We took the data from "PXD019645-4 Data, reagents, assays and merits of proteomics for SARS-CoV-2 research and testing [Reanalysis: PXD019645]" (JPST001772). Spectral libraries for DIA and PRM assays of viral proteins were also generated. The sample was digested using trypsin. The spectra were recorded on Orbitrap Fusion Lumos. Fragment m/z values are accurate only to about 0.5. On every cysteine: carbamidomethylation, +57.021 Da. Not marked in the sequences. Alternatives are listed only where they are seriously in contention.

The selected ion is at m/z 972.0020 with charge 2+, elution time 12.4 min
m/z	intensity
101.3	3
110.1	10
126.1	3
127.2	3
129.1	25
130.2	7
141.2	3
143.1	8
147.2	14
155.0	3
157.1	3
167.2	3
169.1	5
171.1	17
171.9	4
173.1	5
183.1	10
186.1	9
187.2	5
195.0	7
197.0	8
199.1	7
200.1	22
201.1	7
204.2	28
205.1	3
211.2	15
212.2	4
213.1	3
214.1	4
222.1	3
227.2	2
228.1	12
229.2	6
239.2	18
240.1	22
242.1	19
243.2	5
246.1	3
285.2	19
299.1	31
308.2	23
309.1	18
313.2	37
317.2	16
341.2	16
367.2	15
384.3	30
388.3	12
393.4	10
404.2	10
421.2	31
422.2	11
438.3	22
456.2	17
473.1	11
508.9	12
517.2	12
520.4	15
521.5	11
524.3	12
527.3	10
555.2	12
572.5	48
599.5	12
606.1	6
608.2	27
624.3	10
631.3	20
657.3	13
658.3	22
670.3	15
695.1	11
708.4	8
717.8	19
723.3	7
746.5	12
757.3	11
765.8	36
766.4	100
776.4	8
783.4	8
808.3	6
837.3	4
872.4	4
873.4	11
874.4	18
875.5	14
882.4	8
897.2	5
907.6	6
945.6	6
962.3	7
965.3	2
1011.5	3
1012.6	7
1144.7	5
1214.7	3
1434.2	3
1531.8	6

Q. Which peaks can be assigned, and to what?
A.
129.1: y1-H2O
147.2: y1
222.1: b2-H2O
228.1: y2-H2O
240.1: b2
246.1: y2
299.1: a3
404.2: y4
438.3: b4-H2O
456.2: b4
527.3: a5
555.2: b5
599.5: b11++
631.3: y6
670.3: b6
695.1: y13++
746.5: y7
766.4: b7-NH3
783.4: b7
882.4: b8
945.6: y9-NH3

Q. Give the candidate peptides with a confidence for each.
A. [Gln->pyro-Glu]-QKSEVDIVVSEDLNGTVK - almost certain

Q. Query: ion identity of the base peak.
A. m/z 766.4 is identified as b7-NH3, representing the first 7 residues (QKSEVDI), charge 1+ after loss of ammonia.